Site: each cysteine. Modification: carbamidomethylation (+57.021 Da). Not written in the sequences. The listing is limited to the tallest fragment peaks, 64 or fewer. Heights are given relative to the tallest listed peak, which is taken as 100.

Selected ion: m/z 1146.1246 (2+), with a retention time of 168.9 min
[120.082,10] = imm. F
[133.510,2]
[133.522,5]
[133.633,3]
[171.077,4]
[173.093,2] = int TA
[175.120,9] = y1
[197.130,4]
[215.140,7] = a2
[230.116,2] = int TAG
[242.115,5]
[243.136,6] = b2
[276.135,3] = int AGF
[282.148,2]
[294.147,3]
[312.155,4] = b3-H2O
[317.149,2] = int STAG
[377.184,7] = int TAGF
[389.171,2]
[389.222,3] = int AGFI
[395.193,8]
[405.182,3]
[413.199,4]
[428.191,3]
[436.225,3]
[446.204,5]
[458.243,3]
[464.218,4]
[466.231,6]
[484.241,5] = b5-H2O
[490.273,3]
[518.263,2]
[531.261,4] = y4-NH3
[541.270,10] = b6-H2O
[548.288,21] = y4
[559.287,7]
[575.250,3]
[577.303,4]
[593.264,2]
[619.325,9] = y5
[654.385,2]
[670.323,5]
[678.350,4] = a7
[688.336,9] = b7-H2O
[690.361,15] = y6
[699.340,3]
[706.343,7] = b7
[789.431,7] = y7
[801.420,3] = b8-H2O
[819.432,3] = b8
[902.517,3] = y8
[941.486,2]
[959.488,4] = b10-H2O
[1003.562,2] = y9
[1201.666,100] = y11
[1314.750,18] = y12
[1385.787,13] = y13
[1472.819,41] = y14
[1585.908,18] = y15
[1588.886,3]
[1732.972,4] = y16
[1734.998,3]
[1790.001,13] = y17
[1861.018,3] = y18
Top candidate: EISTAGFISAIPTTLVAAPFER
Confidence: confident, 99%
Molecular formula: C105H167N25O32; Monoisotopic mass: 2290.2209 Da; Error: +6.0 ppm; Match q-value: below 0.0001; Protein: Mitochondrial thiamine pyrophosphate carrier 1 (CRC1, Q5A967); Observed mass: 2290.235 Da; Residues the ladder does not order: E1-I2, S3-T4, P12-T13, P19-E21

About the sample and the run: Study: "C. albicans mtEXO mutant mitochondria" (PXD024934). Sample from Candida albicans. Sample conditions: material: isolated mitochondria; extract: FASP trypsin digest. The proteins underwent trypsin digestion. MS/MS on LTQ Orbitrap Elite, fragmentation by HCD.